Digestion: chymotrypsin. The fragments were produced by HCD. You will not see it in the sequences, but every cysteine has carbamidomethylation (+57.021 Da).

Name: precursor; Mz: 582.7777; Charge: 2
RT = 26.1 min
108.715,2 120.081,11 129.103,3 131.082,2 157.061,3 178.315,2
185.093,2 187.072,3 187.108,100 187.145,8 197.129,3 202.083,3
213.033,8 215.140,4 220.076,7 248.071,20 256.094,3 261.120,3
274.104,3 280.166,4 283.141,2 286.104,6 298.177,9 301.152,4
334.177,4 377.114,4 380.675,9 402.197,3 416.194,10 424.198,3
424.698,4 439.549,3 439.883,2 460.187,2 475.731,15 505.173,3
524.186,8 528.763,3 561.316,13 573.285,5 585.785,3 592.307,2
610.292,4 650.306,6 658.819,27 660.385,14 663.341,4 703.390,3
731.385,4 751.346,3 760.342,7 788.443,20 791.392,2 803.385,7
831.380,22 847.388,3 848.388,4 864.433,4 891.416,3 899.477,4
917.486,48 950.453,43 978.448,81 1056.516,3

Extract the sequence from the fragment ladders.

The neutral mass calculated from the precursor m/z 582.7777 and charge 2+ is 1163.541 Da.

We read the y series from the C-terminus, starting from water plus a proton (19.018):
y2 187.108: +168.090 = maybe A + P; order not shown
y3 334.177: +147.069 = F
y5 561.316: +227.139 = maybe A + R, or L/I + N, or Q + V; order not shown
y6 660.385: +99.069 = V
y7 788.443: +128.058 = Q
y8 917.486: +129.043 = E
MH+ minus the last y ion: 247.06 = maybe C(+57.02) + S; order not shown

b ladder, starting at 1.007 for a proton, read from the N-terminus:
b2 248.071: +247.064 = maybe C(+57.02) + S; order not shown
b3 377.114: +129.043 = E
b4 505.173: +128.059 = Q
b6 760.342: +255.169 = maybe R + V; order not shown
b7 831.380: +71.038 = A
b8 978.448: +147.068 = F
End of the b ladder to MH+ - H2O: 168.09 = maybe A + P; order not shown

Across the two ladders, b 760.342 to the complement of y 561.316: 156.10 = R

Together the steps give (247.064 Da)EQVRAF(168.090 Da), with each open stretch written as its mass.

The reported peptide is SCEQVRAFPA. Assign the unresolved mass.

Gap 247.064 -> SC[Carbamidomethyl] (247.063)
Gap 168.090 -> PA (168.090)
The whole peptide comes to 1163.539 Da, against 1163.541 measured.

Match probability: 99%
Fragment annotation: Imm-F at 120.081, y2 at 187.108, a2 at 220.076, b2 at 248.071, y3 at 334.177, b3 at 377.114, b6++ at 380.675, b7++ at 416.194, b4 at 505.173, y5 at 561.316, y6 at 660.385, b6 at 760.342, y7 at 788.443, a7 at 803.385, b7 at 831.380, y8-H2O at 899.477, y8 at 917.486, a8 at 950.453, b8 at 978.448